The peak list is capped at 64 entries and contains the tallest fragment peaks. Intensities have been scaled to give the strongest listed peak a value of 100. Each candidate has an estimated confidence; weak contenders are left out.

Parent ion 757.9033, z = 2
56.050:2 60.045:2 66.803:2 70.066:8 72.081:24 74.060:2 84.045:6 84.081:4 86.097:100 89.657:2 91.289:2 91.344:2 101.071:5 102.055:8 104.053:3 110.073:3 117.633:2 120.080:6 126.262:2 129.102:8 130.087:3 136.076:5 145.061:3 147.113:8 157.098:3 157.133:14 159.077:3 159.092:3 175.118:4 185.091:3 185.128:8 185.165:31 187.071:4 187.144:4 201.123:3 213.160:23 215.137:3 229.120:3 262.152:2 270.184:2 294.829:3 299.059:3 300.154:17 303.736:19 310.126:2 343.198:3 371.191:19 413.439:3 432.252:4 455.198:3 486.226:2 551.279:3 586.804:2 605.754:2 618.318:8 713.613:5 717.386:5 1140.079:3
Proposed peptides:
1. AIDALWQVGEGISR | 99%
Mass error: +2.1 ppm
Backbone bonds with an ion: 8 of 13
Observed mass: 1513.792 Da
Stretches of unproven order: A1-I2, L5-Q7, G9-E10, G11-I12
Peak annotations: 60.05 [imm(S)], 72.08 [imm(V)], 84.05 [imm(E-H2O)], 86.10 [imm(L/I)], 101.07 [imm(Q)], 102.06 [imm(E)], 129.10 [int(VG-CO)], 157.10 [int(VG)], 157.13 [a(2)], 159.08 [int(DA-CO)], 159.09 [imm(W)], 175.12 [y(1)], 185.13 [b(2)], 187.07 [int(DA)], 201.12 [int(IS)], 262.15 [y(2)], 300.15 [b(3)], 343.20 [a(4)], 371.19 [b(4)], 432.25 [y(4)], 618.32 [y(6)], 717.39 [y(7)]

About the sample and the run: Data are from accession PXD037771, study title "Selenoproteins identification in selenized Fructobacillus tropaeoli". Sample origin: Fructobacillus tropaeoli. Sample conditions: strain: CRL 2034; material: cell-free extract; medium: MRSf; time: 24 h growth; extract: size-exclusion chromatography selenium peak fraction, trypsin digest. The sample was digested using trypsin. Spectra were acquired by HCD fragmentation; the instrument was Q Exactive HF.